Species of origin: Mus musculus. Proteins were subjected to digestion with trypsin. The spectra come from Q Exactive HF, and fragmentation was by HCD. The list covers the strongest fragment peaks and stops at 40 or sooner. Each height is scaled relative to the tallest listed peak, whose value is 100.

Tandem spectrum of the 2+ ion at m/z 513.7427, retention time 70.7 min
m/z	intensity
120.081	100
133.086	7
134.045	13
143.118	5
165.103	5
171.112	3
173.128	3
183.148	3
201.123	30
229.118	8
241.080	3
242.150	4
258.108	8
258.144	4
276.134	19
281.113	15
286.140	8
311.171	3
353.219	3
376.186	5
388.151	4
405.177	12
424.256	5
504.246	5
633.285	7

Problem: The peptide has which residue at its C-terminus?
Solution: Aspartate, written D.

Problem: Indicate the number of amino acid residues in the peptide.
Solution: 8 residues in total.

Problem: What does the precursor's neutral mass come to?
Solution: The m/z less the proton mass (1.00728), all multiplied by 2, is 1025.471 Da.

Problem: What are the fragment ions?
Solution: {"120.081": "imm(F)", "134.045": "y1", "201.123": "a2", "229.118": "b2", "258.108": "internal-QE", "276.134": "internal-FQ", "281.113": "y2", "376.186": "b3", "405.177": "internal-FQE", "504.246": "b4", "633.285": "b5"}

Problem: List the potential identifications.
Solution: DIFQEIFD (99%)

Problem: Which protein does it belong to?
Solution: Isocitrate dehydrogenase [NADP], mitochondrial (Idh2, P54071), residues 264 to 271.

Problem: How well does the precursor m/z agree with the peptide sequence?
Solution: Theory gives m/z 513.7426; the error is then +0.3 ppm.

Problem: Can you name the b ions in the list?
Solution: b2, b3, b4 and b5.

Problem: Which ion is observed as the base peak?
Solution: It is imm(F) at m/z 120.081: the immonium ion of phenylalanine.